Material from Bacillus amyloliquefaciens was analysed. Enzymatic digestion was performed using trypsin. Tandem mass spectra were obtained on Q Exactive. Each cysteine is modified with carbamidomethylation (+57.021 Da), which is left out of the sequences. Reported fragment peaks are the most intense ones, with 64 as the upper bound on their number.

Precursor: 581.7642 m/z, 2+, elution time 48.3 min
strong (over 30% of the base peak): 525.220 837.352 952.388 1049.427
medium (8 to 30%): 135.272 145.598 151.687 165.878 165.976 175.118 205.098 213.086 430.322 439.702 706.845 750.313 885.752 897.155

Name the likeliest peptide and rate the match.
* IPDSMEWER (confident, 99%)

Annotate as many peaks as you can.
* 175.118 = y1
* 213.086 = internal PD
* 525.220 = y8^2
* 750.313 = y5
* 837.352 = y6
* 952.388 = y7
* 1049.427 = y8

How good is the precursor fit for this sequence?
Against the calculated m/z of 581.7635, the error is +1.2 ppm.

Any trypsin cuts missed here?
No, none.